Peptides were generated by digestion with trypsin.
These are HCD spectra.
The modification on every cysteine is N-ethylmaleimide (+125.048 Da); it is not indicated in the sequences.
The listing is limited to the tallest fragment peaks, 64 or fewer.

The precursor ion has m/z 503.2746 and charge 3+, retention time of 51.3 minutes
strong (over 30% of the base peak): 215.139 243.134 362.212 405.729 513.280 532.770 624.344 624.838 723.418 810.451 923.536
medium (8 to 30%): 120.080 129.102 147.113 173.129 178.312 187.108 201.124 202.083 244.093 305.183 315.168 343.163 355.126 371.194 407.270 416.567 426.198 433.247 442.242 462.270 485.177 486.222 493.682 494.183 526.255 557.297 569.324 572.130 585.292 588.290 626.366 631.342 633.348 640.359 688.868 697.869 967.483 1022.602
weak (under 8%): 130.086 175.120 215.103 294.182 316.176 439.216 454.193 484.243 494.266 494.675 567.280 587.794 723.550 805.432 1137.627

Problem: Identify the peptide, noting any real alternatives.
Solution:
#1 LEQDVLSPLAHTGK (0.99)

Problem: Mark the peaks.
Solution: 723.418 [y7] | 362.212 [y7++] | 810.451 [y8] | 215.139 [a2] | 243.134 [b2] | 624.344 [y12-H2O++] | 405.729 [y8++] | 923.536 [y9] | 624.838 [y12-NH3++] | 513.280 [y5] | 633.348 [y12++] | 697.869 [y13++] | 585.292 [b5] | 626.366 [y6] | 442.242 [y4] | 244.093 [QD internal] | 343.163 [QDV internal] | 486.222 [b4] | 305.183 [y3] | 688.868 [y13-H2O++] | 173.129 [LS-CO internal] | 147.113 [y1] | 129.102 [y1-H2O] | 201.124 [LS internal] | 1022.602 [y10] | 462.270 [y9++] | 187.108 [y2-NH3] | 569.324 [y11++] | 371.194 [b3] | 557.297 [a5] | 130.086 [y1-NH3] | 215.103 [DV internal] | 1137.627 [y11] | 567.280 [b5-H2O]

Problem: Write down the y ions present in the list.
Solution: y1, y3, y4, y5, y6, y7, y8, y9, y10, y11, y12 and y13.

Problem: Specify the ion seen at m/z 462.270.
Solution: m/z 462.270 = y9++; the last 9 residues (LSPLAHTGK), charge 2+.